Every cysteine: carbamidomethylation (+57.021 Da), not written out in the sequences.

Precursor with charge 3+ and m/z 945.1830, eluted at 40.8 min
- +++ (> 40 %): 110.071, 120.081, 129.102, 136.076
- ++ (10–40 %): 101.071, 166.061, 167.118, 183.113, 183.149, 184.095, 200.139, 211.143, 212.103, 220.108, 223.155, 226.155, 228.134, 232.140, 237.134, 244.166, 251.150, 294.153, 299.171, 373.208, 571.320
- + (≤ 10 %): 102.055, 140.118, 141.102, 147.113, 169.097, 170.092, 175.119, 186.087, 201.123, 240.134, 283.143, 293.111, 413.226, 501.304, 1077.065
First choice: VHGLTLQISEDSLSNK(succ)VLNALKPEK
Chance of being right: 60%
Alternatives: none
Observed mass: 2832.527 Da
Labelled peaks: [(147.113, "y1"), (373.208, "y3"), (501.304, "y4"), (237.134, "b2"), (294.153, "b3"), (129.102, "y1-H2O"), (299.171, "int LNA"), (101.071, "imm Q"), (102.055, "imm E"), (110.071, "imm H")]

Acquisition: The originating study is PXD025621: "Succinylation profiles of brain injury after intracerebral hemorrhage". Organism: Mus musculus. Sample conditions: strain: C57BL/6; material: brain tissue; treatment: sham (saline injection); time: 3 days after surgery; extract: succinyllysine-enriched peptides. Enzymatic digestion was performed using trypsin. Note that the data were acquired on Q Exactive HF with HCD fragmentation.